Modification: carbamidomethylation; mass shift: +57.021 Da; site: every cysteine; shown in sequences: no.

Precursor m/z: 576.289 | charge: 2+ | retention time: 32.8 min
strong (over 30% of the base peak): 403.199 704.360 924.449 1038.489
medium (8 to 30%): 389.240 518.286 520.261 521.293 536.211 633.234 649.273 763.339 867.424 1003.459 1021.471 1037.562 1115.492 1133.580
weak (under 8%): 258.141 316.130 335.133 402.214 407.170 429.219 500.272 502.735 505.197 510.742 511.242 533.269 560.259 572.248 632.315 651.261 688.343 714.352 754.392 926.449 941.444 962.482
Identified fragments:
389.24 y3+ +IEK
518.29 y4+ +E
704.36 y5+ +W
867.42 y6+ +Y
924.45 y7+ +G
1038.49 y8+ +N
763.34 b6+
258.14 y2-H2O+
500.27 y4-H2O+
1021.47 y8-NH3+
510.74 y8-H2O++
511.24 y8-NH3++
316.13 int. WE
335.13 int. NGY
407.17 int. GYW
536.21 int. GYWE
Best match: LNGYWEIEK (prob. 0.99)
PTMs: none
Chemical formula: C54H78N12O16
Calculated mass: 1150.5659 Da
Explained intensity: 61%
Backbone bonds with an ion: 6 of 8
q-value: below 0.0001
Precursor neutral mass: 1150.563 Da

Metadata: Biological source: Flavobacterium johnsoniae. Enzymatic digestion was performed using trypsin. Instrument | timsTOF Pro.